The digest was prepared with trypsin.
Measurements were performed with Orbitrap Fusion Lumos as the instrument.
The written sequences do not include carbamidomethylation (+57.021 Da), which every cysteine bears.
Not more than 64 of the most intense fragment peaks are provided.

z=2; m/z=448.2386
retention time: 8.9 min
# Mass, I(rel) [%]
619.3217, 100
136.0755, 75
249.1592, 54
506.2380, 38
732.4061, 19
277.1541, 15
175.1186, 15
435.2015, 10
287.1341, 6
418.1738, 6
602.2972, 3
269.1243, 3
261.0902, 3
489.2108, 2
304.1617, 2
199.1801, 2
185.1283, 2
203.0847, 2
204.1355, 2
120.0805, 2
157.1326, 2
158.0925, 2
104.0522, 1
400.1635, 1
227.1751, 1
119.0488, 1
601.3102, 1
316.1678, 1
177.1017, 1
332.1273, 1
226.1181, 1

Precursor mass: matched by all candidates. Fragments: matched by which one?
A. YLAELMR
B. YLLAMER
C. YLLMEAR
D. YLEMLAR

Chosen: B (YLLAMER).

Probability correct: 0.99
Fragment assignments:
ion	m/z
immonium M	104.0522
immonium Y	136.0755
internal LA-CO	157.1326
y1-NH3	158.0925
y1	175.1186
internal LA	185.1283
internal LL-CO	199.1801
internal AM	203.0847
internal LL	227.1751
a2	249.1592
internal ME	261.0902
b2	277.1541
y2-NH3	287.1341
y2	304.1617
internal LAM	316.1678
internal AME	332.1273
y3-NH3	418.1738
y3	435.2015
y4-NH3	489.2108
y4	506.2380
y5-H2O	601.3102
y5-NH3	602.2972
y5	619.3217
y6	732.4061